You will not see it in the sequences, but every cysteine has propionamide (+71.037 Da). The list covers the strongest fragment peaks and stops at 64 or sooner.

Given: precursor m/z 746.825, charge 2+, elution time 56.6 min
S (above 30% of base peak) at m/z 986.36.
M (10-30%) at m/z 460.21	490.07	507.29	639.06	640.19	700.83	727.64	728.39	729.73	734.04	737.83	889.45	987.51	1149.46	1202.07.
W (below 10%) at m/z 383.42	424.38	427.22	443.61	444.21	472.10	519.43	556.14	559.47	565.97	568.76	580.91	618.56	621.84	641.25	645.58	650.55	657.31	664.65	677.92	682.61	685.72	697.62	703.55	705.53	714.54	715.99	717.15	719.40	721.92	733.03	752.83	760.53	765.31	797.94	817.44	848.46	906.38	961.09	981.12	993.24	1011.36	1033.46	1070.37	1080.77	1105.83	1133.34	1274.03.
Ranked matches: {"GDGNYPEDNAWVR": "firm"}
PTMs: none
Molecular formula: C64H89N19O23
Monoisotopic mass: 1491.6379 Da
Protein's organism: Eubacterium maltosivorans
Observed mass: 1491.635 Da
Residues the ladder does not order: G1-N4, E7-A10, W11-R13
Peak assignments: {"460.21": "y3", "490.07": "b5-NH3", "507.29": "b5", "737.83": "prec-H2O^2", "889.45": "y7", "986.36": "y8", "987.51": "y8 M+1", "1033.46": "b10", "1149.46": "y9"}

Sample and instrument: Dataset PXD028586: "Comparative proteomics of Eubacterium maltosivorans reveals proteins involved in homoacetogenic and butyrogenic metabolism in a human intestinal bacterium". The sample originates from Eubacterium maltosivorans. Cells harvested at late exponential phase; in-stage-tip preparation with DTT reduction, acrylamide alkylation, on-tip trypsin digestion on C18 membranes; nanoLC-MS/MS on an LTQ-Orbitrap XL. Conditions of this sample: material: cells; time: late exponential phase. The sample was digested using trypsin. Method used for fragmentation: CID. MS2 resolution: low (0.5 m/z tolerance).